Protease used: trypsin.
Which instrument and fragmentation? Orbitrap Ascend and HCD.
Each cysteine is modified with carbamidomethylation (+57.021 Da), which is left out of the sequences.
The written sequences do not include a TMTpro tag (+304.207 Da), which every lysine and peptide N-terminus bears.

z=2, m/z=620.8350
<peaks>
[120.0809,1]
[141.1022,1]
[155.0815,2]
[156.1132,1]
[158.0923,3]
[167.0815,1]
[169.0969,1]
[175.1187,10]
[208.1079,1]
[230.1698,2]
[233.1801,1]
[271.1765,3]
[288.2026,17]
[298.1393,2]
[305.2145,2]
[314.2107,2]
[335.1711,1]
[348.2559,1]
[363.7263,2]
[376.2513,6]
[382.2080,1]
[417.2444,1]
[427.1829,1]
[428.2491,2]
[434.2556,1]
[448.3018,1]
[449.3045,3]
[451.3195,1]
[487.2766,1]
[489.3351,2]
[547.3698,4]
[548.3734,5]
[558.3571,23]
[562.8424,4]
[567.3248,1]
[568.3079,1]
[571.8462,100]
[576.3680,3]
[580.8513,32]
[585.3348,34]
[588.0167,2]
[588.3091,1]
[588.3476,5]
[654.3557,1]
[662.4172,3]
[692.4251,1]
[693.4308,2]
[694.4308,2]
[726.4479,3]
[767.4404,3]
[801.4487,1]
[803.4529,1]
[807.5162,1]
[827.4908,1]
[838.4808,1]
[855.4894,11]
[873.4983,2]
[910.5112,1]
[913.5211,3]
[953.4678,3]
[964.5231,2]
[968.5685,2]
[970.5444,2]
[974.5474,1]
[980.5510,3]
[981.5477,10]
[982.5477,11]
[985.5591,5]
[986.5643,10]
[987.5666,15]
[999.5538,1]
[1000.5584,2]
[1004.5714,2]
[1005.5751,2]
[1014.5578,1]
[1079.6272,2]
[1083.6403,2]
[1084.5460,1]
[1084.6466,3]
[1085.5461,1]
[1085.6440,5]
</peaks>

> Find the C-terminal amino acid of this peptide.
Arginine, i.e. R.

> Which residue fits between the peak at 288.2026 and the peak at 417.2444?
Difference 129.0418, in line with glutamate (E) (residue mass 129.0426).

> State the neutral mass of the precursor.
1239.655 Da; that is (m/z − 1.00728) times 2.

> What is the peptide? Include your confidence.
ALS[+79.9663]PAELR (near certain, 99%)

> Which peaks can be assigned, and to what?
141.1022  internal PA-CO
158.0923  y1-NH3+
169.0969  internal PA
175.1187  y1+
271.1765  y2-NH3+
288.2026  y2+
298.1393  internal PAE
305.2145  tag ion
348.2559  a1+
376.2513  b1+
417.2444  y3+
489.3351  b2+
558.3571  b3-H3PO4+
567.3248  y5-H2O+
568.3079  y5-NH3+
571.8462  prec-H3PO4++
585.3348  y5+
654.3557  y6-H3PO4+
726.4479  b5-H3PO4+
767.4404  y7-H3PO4+
855.4894  b6-H3PO4+
953.4678  b6+
968.5685  b7-H3PO4+

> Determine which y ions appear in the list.
y1, y2, y3 and y5.

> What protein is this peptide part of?
Protein scribble homolog (SCRIB, Q14160), residues 1484 to 1491.